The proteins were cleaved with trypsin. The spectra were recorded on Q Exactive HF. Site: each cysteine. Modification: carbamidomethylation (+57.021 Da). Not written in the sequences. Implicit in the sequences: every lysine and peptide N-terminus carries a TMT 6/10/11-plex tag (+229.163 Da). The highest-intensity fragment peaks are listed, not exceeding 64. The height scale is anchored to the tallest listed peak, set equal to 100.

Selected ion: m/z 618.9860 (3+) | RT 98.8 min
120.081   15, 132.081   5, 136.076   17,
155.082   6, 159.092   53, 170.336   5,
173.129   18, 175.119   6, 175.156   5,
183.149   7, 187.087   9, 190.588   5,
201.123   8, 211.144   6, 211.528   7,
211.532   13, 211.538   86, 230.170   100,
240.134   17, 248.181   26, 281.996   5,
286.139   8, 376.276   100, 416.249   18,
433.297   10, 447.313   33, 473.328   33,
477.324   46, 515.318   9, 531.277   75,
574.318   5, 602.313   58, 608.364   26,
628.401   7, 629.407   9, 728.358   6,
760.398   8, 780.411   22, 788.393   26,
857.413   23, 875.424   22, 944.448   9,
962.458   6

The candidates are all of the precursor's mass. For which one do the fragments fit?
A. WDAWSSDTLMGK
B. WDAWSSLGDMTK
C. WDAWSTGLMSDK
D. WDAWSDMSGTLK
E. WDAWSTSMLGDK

Candidate B. Count the b and y ions that match: 8 for A, 10 for B, 6 for C, 6 for D and 6 for E.

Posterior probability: 0.99
Annotation: 159.092 [imm. W]; 173.129 [int. SL-CO]; 201.123 [int. SL]; 230.170 [whole tag]; 286.139 [int. LGD]; 376.276 [y(1)]; 416.249 [b(1)]; 477.324 [y(2)]; 531.277 [b(2)]; 574.318 [a(3)]; 602.313 [b(3)]; 608.364 [y(3)]; 760.398 [a(4)]; 780.411 [y(5)]; 788.393 [b(4)]; 857.413 [b(5)-H2O]; 875.424 [b(5)]; 944.448 [b(6)-H2O]; 962.458 [b(6)]